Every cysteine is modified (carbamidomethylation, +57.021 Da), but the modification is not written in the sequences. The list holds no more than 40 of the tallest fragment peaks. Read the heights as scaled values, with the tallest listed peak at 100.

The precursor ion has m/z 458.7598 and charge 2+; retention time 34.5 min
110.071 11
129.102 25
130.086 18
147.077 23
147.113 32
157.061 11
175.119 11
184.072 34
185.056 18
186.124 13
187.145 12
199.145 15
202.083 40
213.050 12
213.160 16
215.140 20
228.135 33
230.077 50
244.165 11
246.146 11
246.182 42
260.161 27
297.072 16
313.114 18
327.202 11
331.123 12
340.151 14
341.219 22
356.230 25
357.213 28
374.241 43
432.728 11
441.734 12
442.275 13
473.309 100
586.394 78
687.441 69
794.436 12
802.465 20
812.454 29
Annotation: y1-H2O 129.102; y1-NH3 130.086; y1 147.113; int(TL-CO) 187.145; a2 202.083; b2-NH3 213.050; int(LV) 213.160; int(TL) 215.140; int(VQ) 228.135; b2 230.077; y2 246.182; b3-H2O 313.114; int(VQV) 327.202; b3 331.123; int(LVQ) 341.219; y3-H2O 356.230; y3-NH3 357.213; y3 374.241; y4 473.309; y5 586.394; y6 687.441; y7 802.465
Rank 1: NDTLVQVK 0.99
Bond coverage: 7 of 7
Source protein: H1 histone family, member X (h1-10, Q802U8)
Position in protein: 94-101
Species: Danio rerio
Observed mass: 915.505 Da

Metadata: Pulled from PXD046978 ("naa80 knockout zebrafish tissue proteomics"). Taxonomy: Danio rerio. Digestion of the proteins employed trypsin. Spectra from Orbitrap Exploris 480, fragmentation method HCD.